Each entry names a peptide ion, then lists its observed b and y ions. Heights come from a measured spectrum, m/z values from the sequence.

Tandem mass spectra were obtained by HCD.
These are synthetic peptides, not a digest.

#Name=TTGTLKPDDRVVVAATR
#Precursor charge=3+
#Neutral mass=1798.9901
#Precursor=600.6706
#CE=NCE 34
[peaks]
MZ = 175.119 | intensity = 6.0 | id = y1;
MZ = 203.103 | intensity = 15.0 | id = b2;
MZ = 260.124 | intensity = 6.0 | id = b3;
MZ = 347.204 | intensity = 2.0 | id = y3;
MZ = 361.172 | intensity = 7.0 | id = b4;
MZ = 418.241 | intensity = 4.0 | id = y4;
MZ = 436.277 | intensity = 27.0 | id = y8²⁺;
MZ = 474.256 | intensity = 3.0 | id = b5;
MZ = 493.791 | intensity = 100.0 | id = y9²⁺;
MZ = 517.309 | intensity = 6.0 | id = y5;
MZ = 543.283 | intensity = 2.0 | id = b10²⁺;
MZ = 551.304 | intensity = 3.0 | id = y10²⁺;
MZ = 599.831 | intensity = 88.0 | id = y11²⁺;
MZ = 616.378 | intensity = 5.0 | id = y6;
MZ = 663.878 | intensity = 38.0 | id = y12²⁺;
MZ = 715.446 | intensity = 6.0 | id = y7;
MZ = 720.420 | intensity = 27.0 | id = y13²⁺;
MZ = 770.944 | intensity = 10.0 | id = y14²⁺;
MZ = 799.455 | intensity = 54.0 | id = y15²⁺;
MZ = 814.430 | intensity = 6.0 | id = b8;
MZ = 849.979 | intensity = 6.0 | id = y16²⁺

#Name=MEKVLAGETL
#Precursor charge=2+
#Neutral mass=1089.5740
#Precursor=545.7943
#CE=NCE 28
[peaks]
MZ = 132.102 | intensity = 35.0 | id = y1;
MZ = 233.150 | intensity = 100.0 | id = y2;
MZ = 261.090 | intensity = 19.0 | id = b2;
MZ = 362.192 | intensity = 2.0 | id = y3;
MZ = 389.185 | intensity = 9.0 | id = b3;
MZ = 419.214 | intensity = 3.0 | id = y4;
MZ = 429.723 | intensity = 15.0 | id = b8²⁺;
MZ = 480.247 | intensity = 19.0 | id = b9²⁺;
MZ = 488.254 | intensity = 20.0 | id = b4;
MZ = 490.251 | intensity = 9.0 | id = y5;
MZ = 601.338 | intensity = 22.0 | id = b5;
MZ = 603.335 | intensity = 4.0 | id = y6;
MZ = 672.375 | intensity = 19.0 | id = b6;
MZ = 702.403 | intensity = 3.0 | id = y7;
MZ = 729.396 | intensity = 7.0 | id = b7;
MZ = 830.498 | intensity = 17.0 | id = y8;
MZ = 858.439 | intensity = 36.0 | id = b8;
MZ = 959.487 | intensity = 20.0 | id = b9

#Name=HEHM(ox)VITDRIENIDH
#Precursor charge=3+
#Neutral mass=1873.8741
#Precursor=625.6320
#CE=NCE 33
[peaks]
MZ = 156.077 | intensity = 100.0 | id = y1;
MZ = 267.109 | intensity = 69.0 | id = b2;
MZ = 271.104 | intensity = 31.0 | id = y2;
MZ = 276.105 | intensity = 3.0 | id = b4²⁺;
MZ = 325.639 | intensity = 4.0 | id = b5²⁺;
MZ = 384.188 | intensity = 4.0 | id = y3;
MZ = 404.168 | intensity = 5.0 | id = b3;
MZ = 448.733 | intensity = 6.0 | id = y7²⁺;
MZ = 498.231 | intensity = 5.0 | id = y4;
MZ = 506.246 | intensity = 1.0 | id = y8²⁺;
MZ = 551.203 | intensity = 3.0 | id = b4;
MZ = 556.770 | intensity = 3.0 | id = y9²⁺;
MZ = 568.269 | intensity = 3.0 | id = b9²⁺;
MZ = 613.312 | intensity = 7.0 | id = y10²⁺;
MZ = 627.273 | intensity = 2.0 | id = y5;
MZ = 650.271 | intensity = 3.0 | id = b5;
MZ = 662.846 | intensity = 4.0 | id = y11²⁺;
MZ = 689.333 | intensity = 4.0 | id = b11²⁺;
MZ = 736.364 | intensity = 7.0 | id = y12²⁺;
MZ = 740.357 | intensity = 1.0 | id = y6;
MZ = 746.354 | intensity = 11.0 | id = b12²⁺;
MZ = 763.356 | intensity = 1.0 | id = b6;
MZ = 802.896 | intensity = 3.0 | id = b13²⁺;
MZ = 804.894 | intensity = 13.0 | id = y13²⁺;
MZ = 860.410 | intensity = 22.0 | id = b14²⁺;
MZ = 869.415 | intensity = 4.0 | id = y14²⁺;
MZ = 896.458 | intensity = 2.0 | id = y7;
MZ = 979.430 | intensity = 2.0 | id = b8;
MZ = 1112.533 | intensity = 4.0 | id = y9;
MZ = 1225.617 | intensity = 3.0 | id = y10;
MZ = 1324.686 | intensity = 3.0 | id = y11

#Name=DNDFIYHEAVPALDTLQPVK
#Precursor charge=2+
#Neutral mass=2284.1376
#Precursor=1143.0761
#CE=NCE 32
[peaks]
MZ = 147.113 | intensity = 20.0 | id = y1;
MZ = 230.077 | intensity = 7.0 | id = b2;
MZ = 246.181 | intensity = 9.0 | id = y2;
MZ = 343.234 | intensity = 98.0 | id = y3;
MZ = 345.104 | intensity = 57.0 | id = b3;
MZ = 471.293 | intensity = 13.0 | id = y4;
MZ = 492.173 | intensity = 41.0 | id = b4;
MZ = 584.377 | intensity = 5.0 | id = y5;
MZ = 605.257 | intensity = 21.0 | id = b5;
MZ = 685.424 | intensity = 16.0 | id = y6;
MZ = 759.420 | intensity = 9.0 | id = y14²⁺;
MZ = 768.320 | intensity = 10.0 | id = b6;
MZ = 800.451 | intensity = 7.0 | id = y7;
MZ = 840.951 | intensity = 3.0 | id = y15²⁺;
MZ = 851.391 | intensity = 4.0 | id = b15²⁺;
MZ = 905.379 | intensity = 31.0 | id = b7;
MZ = 913.535 | intensity = 3.0 | id = y8;
MZ = 984.572 | intensity = 4.0 | id = y9;
MZ = 1034.421 | intensity = 38.0 | id = b8;
MZ = 1081.625 | intensity = 100.0 | id = y10;
MZ = 1085.563 | intensity = 3.0 | id = y19²⁺;
MZ = 1105.458 | intensity = 58.0 | id = b9;
MZ = 1180.694 | intensity = 16.0 | id = y11;
MZ = 1204.527 | intensity = 93.0 | id = b10;
MZ = 1251.731 | intensity = 24.0 | id = y12;
MZ = 1372.617 | intensity = 6.0 | id = b12;
MZ = 1380.773 | intensity = 27.0 | id = y13;
MZ = 1485.701 | intensity = 5.0 | id = b13;
MZ = 1517.832 | intensity = 23.0 | id = y14;
MZ = 1600.728 | intensity = 6.0 | id = b14;
MZ = 1680.896 | intensity = 16.0 | id = y15;
MZ = 1701.776 | intensity = 4.0 | id = b15;
MZ = 1814.859 | intensity = 4.0 | id = b16;
MZ = 1942.918 | intensity = 9.0 | id = b17

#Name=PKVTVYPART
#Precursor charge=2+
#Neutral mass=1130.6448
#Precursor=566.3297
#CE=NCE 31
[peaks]
MZ = 120.066 | intensity = 4.0 | id = y1;
MZ = 226.155 | intensity = 46.0 | id = b2;
MZ = 325.223 | intensity = 33.0 | id = b3;
MZ = 347.204 | intensity = 2.0 | id = y3;
MZ = 426.271 | intensity = 5.0 | id = b4;
MZ = 444.257 | intensity = 21.0 | id = y4;
MZ = 517.803 | intensity = 16.0 | id = y9²⁺;
MZ = 525.340 | intensity = 4.0 | id = b5;
MZ = 607.320 | intensity = 37.0 | id = y5;
MZ = 688.403 | intensity = 4.0 | id = b6;
MZ = 706.388 | intensity = 30.0 | id = y6;
MZ = 807.436 | intensity = 98.0 | id = y7;
MZ = 906.504 | intensity = 100.0 | id = y8;
MZ = 1034.599 | intensity = 7.0 | id = y9

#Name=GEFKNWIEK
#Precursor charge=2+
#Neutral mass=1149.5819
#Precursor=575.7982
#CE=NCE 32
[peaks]
MZ = 147.113 | intensity = 63.0 | id = y1;
MZ = 187.071 | intensity = 41.0 | id = b2;
MZ = 276.155 | intensity = 59.0 | id = y2;
MZ = 334.140 | intensity = 11.0 | id = b3;
MZ = 381.682 | intensity = 5.0 | id = b6²⁺;
MZ = 389.239 | intensity = 28.0 | id = y3;
MZ = 409.232 | intensity = 15.0 | id = y6²⁺;
MZ = 462.235 | intensity = 6.0 | id = b4;
MZ = 482.766 | intensity = 93.0 | id = y7²⁺;
MZ = 575.319 | intensity = 54.0 | id = y4;
MZ = 689.362 | intensity = 100.0 | id = y5;
MZ = 762.357 | intensity = 45.0 | id = b6;
MZ = 817.457 | intensity = 77.0 | id = y6;
MZ = 875.441 | intensity = 21.0 | id = b7;
MZ = 964.525 | intensity = 51.0 | id = y7;
MZ = 1004.484 | intensity = 13.0 | id = b8

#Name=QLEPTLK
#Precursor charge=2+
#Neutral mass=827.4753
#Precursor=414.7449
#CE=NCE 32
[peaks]
MZ = 147.113 | intensity = 53.0 | id = y1;
MZ = 229.652 | intensity = 7.0 | id = y4²⁺;
MZ = 242.150 | intensity = 4.0 | id = b2;
MZ = 260.197 | intensity = 41.0 | id = y2;
MZ = 361.245 | intensity = 23.0 | id = y3;
MZ = 458.297 | intensity = 100.0 | id = y4;
MZ = 587.340 | intensity = 18.0 | id = y5;
MZ = 682.377 | intensity = 3.0 | id = b6;
MZ = 700.424 | intensity = 5.0 | id = y6

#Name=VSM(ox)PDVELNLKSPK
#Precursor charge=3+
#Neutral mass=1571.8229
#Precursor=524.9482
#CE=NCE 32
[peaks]
MZ = 147.113 | intensity = 4.0 | id = y1;
MZ = 187.108 | intensity = 8.0 | id = b2;
MZ = 244.166 | intensity = 14.0 | id = y2;
MZ = 331.198 | intensity = 17.0 | id = y3;
MZ = 334.143 | intensity = 3.0 | id = b3;
MZ = 343.713 | intensity = 1.0 | id = y6²⁺;
MZ = 400.255 | intensity = 3.0 | id = y7²⁺;
MZ = 459.293 | intensity = 6.0 | id = y4;
MZ = 464.777 | intensity = 2.0 | id = y8²⁺;
MZ = 514.311 | intensity = 8.0 | id = y9²⁺;
MZ = 546.223 | intensity = 2.0 | id = b5;
MZ = 571.824 | intensity = 8.0 | id = y10²⁺;
MZ = 572.377 | intensity = 4.0 | id = y5;
MZ = 620.351 | intensity = 100.0 | id = y11²⁺;
MZ = 665.340 | intensity = 3.0 | id = b12²⁺;
MZ = 686.420 | intensity = 12.0 | id = y6;
MZ = 693.869 | intensity = 8.0 | id = y12²⁺;
MZ = 737.385 | intensity = 6.0 | id = y13²⁺;
MZ = 799.504 | intensity = 10.0 | id = y7;
MZ = 928.546 | intensity = 14.0 | id = y8;
MZ = 1027.615 | intensity = 9.0 | id = y9;
MZ = 1142.642 | intensity = 6.0 | id = y10;
MZ = 1239.694 | intensity = 11.0 | id = y11

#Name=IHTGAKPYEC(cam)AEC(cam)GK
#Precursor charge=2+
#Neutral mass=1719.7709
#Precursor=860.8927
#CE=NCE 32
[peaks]
MZ = 147.113 | intensity = 4.0 | id = y1;
MZ = 204.134 | intensity = 12.0 | id = y2;
MZ = 251.150 | intensity = 82.0 | id = b2;
MZ = 352.198 | intensity = 25.0 | id = b3;
MZ = 364.165 | intensity = 41.0 | id = y3;
MZ = 409.219 | intensity = 4.0 | id = b4;
MZ = 480.257 | intensity = 18.0 | id = b5;
MZ = 493.208 | intensity = 8.0 | id = y4;
MZ = 564.245 | intensity = 7.0 | id = y5;
MZ = 608.352 | intensity = 18.0 | id = b6;
MZ = 614.793 | intensity = 3.0 | id = b11²⁺;
MZ = 679.314 | intensity = 5.0 | id = b12²⁺;
MZ = 724.275 | intensity = 14.0 | id = y6;
MZ = 735.821 | intensity = 31.0 | id = y13²⁺;
MZ = 804.351 | intensity = 40.0 | id = y14²⁺;
MZ = 853.318 | intensity = 10.0 | id = y7;
MZ = 1113.434 | intensity = 100.0 | id = y9;
MZ = 1228.578 | intensity = 4.0 | id = b11;
MZ = 1241.529 | intensity = 14.0 | id = y10;
MZ = 1312.566 | intensity = 5.0 | id = y11;
MZ = 1357.620 | intensity = 12.0 | id = b12;
MZ = 1369.588 | intensity = 25.0 | id = y12;
MZ = 1470.635 | intensity = 41.0 | id = y13